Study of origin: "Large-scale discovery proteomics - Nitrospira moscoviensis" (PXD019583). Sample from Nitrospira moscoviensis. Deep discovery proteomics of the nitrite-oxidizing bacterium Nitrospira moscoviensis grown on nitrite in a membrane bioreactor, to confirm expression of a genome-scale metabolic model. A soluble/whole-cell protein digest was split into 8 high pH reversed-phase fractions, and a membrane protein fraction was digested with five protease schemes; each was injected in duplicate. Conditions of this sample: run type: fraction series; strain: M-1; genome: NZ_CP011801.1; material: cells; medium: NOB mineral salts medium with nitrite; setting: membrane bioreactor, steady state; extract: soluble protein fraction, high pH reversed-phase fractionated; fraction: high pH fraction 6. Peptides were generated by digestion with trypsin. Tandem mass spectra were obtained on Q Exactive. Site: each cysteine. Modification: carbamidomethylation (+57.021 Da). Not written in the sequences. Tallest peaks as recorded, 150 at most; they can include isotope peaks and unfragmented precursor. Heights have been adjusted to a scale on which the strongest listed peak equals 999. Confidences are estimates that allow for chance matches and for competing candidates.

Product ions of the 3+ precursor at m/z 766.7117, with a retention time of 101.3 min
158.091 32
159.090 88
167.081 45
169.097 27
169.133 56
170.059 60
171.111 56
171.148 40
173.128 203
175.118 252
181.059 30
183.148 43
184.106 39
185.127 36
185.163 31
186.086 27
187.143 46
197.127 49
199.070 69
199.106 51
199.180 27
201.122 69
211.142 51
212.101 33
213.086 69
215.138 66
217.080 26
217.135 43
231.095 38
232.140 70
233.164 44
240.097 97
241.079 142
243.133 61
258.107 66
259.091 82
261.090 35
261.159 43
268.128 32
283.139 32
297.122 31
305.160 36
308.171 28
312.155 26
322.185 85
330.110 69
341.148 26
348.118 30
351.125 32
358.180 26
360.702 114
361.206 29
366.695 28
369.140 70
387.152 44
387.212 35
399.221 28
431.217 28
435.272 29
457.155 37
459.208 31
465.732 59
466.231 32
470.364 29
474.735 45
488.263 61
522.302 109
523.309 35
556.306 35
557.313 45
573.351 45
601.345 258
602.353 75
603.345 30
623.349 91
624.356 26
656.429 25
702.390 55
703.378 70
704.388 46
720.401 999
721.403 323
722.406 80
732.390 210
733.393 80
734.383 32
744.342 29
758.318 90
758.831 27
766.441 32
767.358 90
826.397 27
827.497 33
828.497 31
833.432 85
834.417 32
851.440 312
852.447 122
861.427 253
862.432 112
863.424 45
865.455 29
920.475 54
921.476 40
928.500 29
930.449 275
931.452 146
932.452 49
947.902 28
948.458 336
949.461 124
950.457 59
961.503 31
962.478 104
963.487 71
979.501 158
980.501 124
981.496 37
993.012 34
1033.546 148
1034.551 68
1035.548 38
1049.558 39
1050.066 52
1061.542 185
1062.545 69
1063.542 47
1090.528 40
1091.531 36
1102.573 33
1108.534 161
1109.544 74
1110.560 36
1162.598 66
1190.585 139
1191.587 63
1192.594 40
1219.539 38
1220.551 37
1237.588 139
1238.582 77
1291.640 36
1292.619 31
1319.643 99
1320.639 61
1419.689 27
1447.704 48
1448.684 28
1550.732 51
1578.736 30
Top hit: RMVTLMESIEEQMPTSLFR (0.99)
PTMs: none
Chemical formula: C98H164N26O31S3
Theoretical neutral mass: 2297.1218 Da
Explained intensity: 81%
Bonds covered: 16 of 18
Protein's organism: Nitrospira moscoviensis
Assigned peaks:
m/z 158.091: y1-NH3
m/z 171.111: internal-PT-CO
m/z 173.128: internal-VT-CO
m/z 175.118: y1
m/z 187.143: internal-TL-CO
m/z 197.127: internal-TL-H2O
m/z 199.070: internal-ES-H2O
m/z 199.106: internal-PT
m/z 201.122: internal-VT
m/z 215.138: internal-TL
m/z 217.080: internal-ES
m/z 231.095: internal-EE-CO
m/z 233.164: internal-LF-CO
m/z 240.097: internal-EQ-H2O
m/z 241.079: internal-EE-H2O
m/z 243.133: internal-IE
m/z 258.107: internal-EQ
m/z 259.091: internal-EE
m/z 261.090: internal-ME
m/z 261.159: internal-LF
m/z 305.160: y2-NH3
m/z 322.185: y2
m/z 330.110: internal-MES-H2O
m/z 348.118: internal-MES
m/z 358.180: b6-NH3²⁺
m/z 360.702: y6²⁺
m/z 361.206: y6²⁺ isotope
m/z 366.695: b6²⁺
m/z 369.140: internal-EEQ-H2O
m/z 387.152: internal-EEQ
m/z 387.212: b3
m/z 399.221: internal-PTSL
m/z 431.217: b7²⁺
m/z 435.272: y3
m/z 459.208: internal-ESIE
m/z 465.732: b8-H2O²⁺
m/z 466.231: b8-H2O²⁺ isotope
m/z 474.735: b8²⁺
m/z 488.263: b4
m/z 522.302: y4
m/z 523.309: y4 isotope
m/z 573.351: a5
m/z 601.345: b5
m/z 602.353: b5 isotope
m/z 623.349: y5
m/z 624.356: y5 isotope
m/z 702.390: y6-H2O
m/z 703.378: y6-NH3
m/z 704.388: a6
m/z 720.401: y6
m/z 721.403: y6 isotope
m/z 722.406: y6 2nd isotope
m/z 732.390: b6
m/z 733.393: b6 isotope
m/z 833.432: y7-H2O
m/z 834.417: y7-NH3
m/z 851.440: y7
m/z 852.447: y7 isotope
m/z 861.427: b7
m/z 862.432: b7 isotope
m/z 930.449: b8-H2O
m/z 931.452: b8-H2O isotope
m/z 932.452: b8-H2O 2nd isotope
m/z 948.458: b8
m/z 949.461: b8 isotope
m/z 950.457: b8 2nd isotope
m/z 961.503: y8-H2O
m/z 962.478: y8-NH3
m/z 963.487: y8-NH3 isotope
m/z 979.501: y8
m/z 980.501: y8 isotope
m/z 981.496: y8 2nd isotope
m/z 1033.546: a9
m/z 1034.551: a9 isotope
m/z 1035.548: a9 2nd isotope
m/z 1061.542: b9
m/z 1062.545: b9 isotope
m/z 1063.542: b9 2nd isotope
m/z 1090.528: y9-H2O
m/z 1091.531: y9-H2O isotope
m/z 1108.534: y9
m/z 1109.544: y9 isotope
m/z 1162.598: a10
m/z 1190.585: b10
m/z 1191.587: b10 isotope
m/z 1192.594: b10 2nd isotope
m/z 1237.588: y10
m/z 1238.582: y10 isotope
m/z 1291.640: a11
m/z 1319.643: b11
m/z 1320.639: b11 isotope
m/z 1419.689: y12-H2O
m/z 1447.704: b12
m/z 1550.732: a13
m/z 1578.736: b13